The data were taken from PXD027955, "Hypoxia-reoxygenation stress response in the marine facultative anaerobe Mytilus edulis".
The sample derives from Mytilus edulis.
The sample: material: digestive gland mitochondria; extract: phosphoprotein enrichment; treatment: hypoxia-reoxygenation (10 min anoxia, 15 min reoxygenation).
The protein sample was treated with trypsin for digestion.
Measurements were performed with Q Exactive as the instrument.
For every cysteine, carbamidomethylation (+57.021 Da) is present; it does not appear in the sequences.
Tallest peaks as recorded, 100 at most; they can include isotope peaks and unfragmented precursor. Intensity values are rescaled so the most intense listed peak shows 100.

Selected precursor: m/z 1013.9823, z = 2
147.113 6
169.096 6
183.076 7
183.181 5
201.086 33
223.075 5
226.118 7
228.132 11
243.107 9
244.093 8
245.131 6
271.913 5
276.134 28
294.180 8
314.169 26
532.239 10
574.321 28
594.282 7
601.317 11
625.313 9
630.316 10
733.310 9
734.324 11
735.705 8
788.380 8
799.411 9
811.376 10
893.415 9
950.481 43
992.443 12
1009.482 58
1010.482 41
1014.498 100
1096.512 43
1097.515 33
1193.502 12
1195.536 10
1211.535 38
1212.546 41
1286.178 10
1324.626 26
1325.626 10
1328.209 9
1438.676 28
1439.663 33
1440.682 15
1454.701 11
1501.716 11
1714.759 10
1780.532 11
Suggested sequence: EAIFQNLDSPTGETETFK
Certainty: confident, 99%
Next best: n/a
Share of listed intensity explained: 52%; Backbone bonds with an ion: 11 of 17; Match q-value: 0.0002; Observed mass: 2025.950 Da
Fragment annotation: 147.113 (y1), 183.076 (b2-18), 201.086 (b2), 228.132 (int NL), 243.107 (int QN), 276.134 (int FQ), 294.180 (y2), 314.169 (b3), 625.313 (y5), 811.376 (y7), 992.443 (y9-17), 1009.482 (y9), 1010.482 (y9 13C), 1096.512 (y10), 1097.515 (y10 13C), 1211.535 (y11), 1212.546 (y11 13C), 1324.626 (y12), 1325.626 (y12 13C), 1438.676 (y13)